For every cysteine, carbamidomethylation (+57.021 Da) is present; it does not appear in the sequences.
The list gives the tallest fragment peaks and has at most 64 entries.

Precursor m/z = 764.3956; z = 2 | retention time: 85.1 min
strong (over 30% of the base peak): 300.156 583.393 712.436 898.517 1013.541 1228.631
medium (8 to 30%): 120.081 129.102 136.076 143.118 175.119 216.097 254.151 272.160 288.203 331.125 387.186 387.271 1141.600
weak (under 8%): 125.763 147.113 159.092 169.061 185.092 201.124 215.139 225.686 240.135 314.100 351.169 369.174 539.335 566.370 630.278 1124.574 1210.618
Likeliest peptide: (+42.01)-SGISQDWEPVVIR
Confidence: almost certain
Modified residues: acetylation on the N-terminus; Elemental formula: C68H106N18O22; Calculated mass: 1526.7729 Da; Precursor error: +2.4 ppm; Measured neutral mass: 1526.777 Da; Order taken from the database: S1-I3, P9-V10
Fragment ions: imm W at 159.09; b2-H2O at 169.06; y1 at 175.12; internal IS at 201.12; internal SQ at 216.10; a3 at 272.16; y2 at 288.20; b3 at 300.16; internal SQD at 331.13; b4-H2O at 369.17; b4 at 387.19; y3 at 387.27; y5-NH3 at 566.37; y5 at 583.39; b6 at 630.28; y6 at 712.44; y7 at 898.52; y8 at 1013.54; y9-NH3 at 1124.57; y9 at 1141.60; y10-H2O at 1210.62; y10 at 1228.63

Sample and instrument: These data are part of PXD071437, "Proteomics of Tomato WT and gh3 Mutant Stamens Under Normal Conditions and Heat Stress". Sample organism: Solanum lycopersicum. Sample details: strain: Micro-Tom; material: stamens from 10 mm floral buds. The protein sample was treated with trypsin for digestion. The experiment used Q Exactive as its mass spectrometer.